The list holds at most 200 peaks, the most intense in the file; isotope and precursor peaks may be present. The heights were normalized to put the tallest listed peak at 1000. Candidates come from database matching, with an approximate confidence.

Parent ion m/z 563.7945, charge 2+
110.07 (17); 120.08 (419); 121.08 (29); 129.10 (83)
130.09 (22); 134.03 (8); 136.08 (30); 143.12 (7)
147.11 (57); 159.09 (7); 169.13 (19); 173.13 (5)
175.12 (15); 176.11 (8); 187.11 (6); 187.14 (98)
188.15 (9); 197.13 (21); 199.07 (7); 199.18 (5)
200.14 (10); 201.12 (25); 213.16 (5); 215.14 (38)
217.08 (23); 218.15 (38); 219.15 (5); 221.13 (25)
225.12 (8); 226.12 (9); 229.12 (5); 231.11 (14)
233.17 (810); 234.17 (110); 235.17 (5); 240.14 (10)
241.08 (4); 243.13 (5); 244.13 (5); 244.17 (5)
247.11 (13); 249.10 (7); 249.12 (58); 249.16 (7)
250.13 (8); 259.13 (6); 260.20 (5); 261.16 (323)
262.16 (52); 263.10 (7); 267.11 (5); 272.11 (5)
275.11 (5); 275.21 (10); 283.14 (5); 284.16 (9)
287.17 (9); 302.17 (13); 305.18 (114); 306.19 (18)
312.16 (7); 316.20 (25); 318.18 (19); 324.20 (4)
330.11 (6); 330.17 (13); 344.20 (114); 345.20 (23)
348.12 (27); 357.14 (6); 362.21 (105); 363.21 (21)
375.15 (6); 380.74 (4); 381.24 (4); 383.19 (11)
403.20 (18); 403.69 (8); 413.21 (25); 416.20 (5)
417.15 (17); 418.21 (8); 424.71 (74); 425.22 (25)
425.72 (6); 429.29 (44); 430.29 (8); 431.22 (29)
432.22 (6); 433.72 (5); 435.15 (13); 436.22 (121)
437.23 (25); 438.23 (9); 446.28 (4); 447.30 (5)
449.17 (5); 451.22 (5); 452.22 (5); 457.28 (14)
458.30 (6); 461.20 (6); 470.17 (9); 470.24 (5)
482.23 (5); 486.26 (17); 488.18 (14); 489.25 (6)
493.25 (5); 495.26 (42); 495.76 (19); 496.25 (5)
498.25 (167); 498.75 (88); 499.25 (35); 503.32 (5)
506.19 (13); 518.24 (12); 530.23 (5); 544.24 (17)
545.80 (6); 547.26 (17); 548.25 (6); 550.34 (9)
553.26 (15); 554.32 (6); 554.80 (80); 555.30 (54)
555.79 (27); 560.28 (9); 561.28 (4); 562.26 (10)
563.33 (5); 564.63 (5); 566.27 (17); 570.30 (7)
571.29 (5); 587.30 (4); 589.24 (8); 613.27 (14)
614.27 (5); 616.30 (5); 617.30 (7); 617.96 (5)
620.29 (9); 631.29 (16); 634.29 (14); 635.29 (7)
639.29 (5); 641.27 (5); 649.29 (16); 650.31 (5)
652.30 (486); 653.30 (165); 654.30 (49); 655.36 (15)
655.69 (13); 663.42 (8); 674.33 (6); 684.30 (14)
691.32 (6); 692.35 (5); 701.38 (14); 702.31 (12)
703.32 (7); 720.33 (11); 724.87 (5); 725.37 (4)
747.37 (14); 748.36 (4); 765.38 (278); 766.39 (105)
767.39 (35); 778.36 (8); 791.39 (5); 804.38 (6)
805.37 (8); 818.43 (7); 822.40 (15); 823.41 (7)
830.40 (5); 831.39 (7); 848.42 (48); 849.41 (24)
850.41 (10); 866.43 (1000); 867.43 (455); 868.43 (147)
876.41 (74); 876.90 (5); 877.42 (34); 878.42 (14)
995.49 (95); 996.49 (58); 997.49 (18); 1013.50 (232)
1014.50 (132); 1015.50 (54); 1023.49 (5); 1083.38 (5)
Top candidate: IFTISEMSAK (confidence 0.99)
Modified residues: none | Formula: C50H83N11O16S | Precursor error: +0.4 ppm | Cleavages seen: 8 of 9 | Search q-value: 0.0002 | Protein: Prolactin-7A1 (Prl7a1, O54830) | Residues: 69-78
Identified fragments:
m/z 866.43: y8
m/z 233.17: a2
m/z 652.30: y6
m/z 867.43: y8 M+1
m/z 120.08: immonium F
m/z 261.16: b2
m/z 765.38: y7
m/z 1013.50: y9
m/z 498.25: y9-H2O++
m/z 653.30: y6 M+1
m/z 868.43: y8 M+2
m/z 1014.50: y9 M+1
m/z 436.22: y4
m/z 305.18: y3
m/z 344.20: b3-H2O
m/z 234.17: a2 M+1
m/z 362.21: b3
m/z 766.39: y7 M+1
m/z 187.14: internal TI-CO
m/z 995.49: y9-H2O
m/z 498.75: y9-H2O++ M+1
m/z 129.10: y1-H2O
m/z 424.71: y8-H2O++
m/z 249.12: internal FT
m/z 996.49: y9-H2O M+1
m/z 147.11: y1
m/z 1015.50: y9 M+2
m/z 262.16: b2 M+1
m/z 654.30: y6 M+2
m/z 848.42: y8-H2O
m/z 215.14: internal TI
m/z 218.15: y2
m/z 499.25: y9-H2O++ M+2
m/z 767.39: y7 M+2
m/z 121.08: immonium F M+1
m/z 431.22: internal TISE
m/z 348.12: internal SEM
m/z 201.12: y2-NH3
m/z 221.13: internal FT-CO
m/z 425.22: y8-H2O++ M+1
m/z 437.23: y4 M+1
m/z 849.41: y8-NH3
m/z 217.08: internal SE
m/z 345.20: b3-H2O M+1
m/z 130.09: y1-NH3
m/z 363.21: b3 M+1
m/z 197.13: internal TI-H2O
m/z 306.19: y3 M+1
m/z 997.49: y9-H2O M+2
m/z 547.26: y5-H2O
m/z 822.40: b7
m/z 747.37: y7-H2O
m/z 231.11: internal FT-H2O
m/z 457.28: b4-H2O
m/z 634.29: y6-H2O
m/z 330.17: internal ISE
m/z 435.15: internal SEMS
m/z 302.17: internal TIS
m/z 383.19: y7++
m/z 200.14: y2-H2O
m/z 850.41: y8-NH3 M+1
m/z 284.16: internal TIS-H2O
m/z 438.23: y4 M+2
m/z 287.17: y3-H2O
m/z 188.15: internal TI-CO M+1
m/z 418.21: y4-H2O
m/z 250.13: internal FT M+1
m/z 823.41: b7 M+1
m/z 635.29: y6-H2O M+1
m/z 312.16: internal ISE-H2O
m/z 199.07: internal SE-H2O
m/z 548.25: y5-H2O M+1
m/z 425.72: y8-H2O++ M+2
m/z 461.20: internal ISEM
m/z 330.11: internal SEM-H2O
m/z 432.22: internal TISE M+1
m/z 433.72: y8++
m/z 235.17: a2 M+2
m/z 219.15: y2 M+1
m/z 748.36: y7-NH3

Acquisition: Origin (species): Mus musculus. Conditions of this sample: material: placental extracellular vesicles; time: embryonic day 10.5; extract: size exclusion chromatography EVs, gel band. Proteolysis was carried out with trypsin. Spectra from Orbitrap Fusion.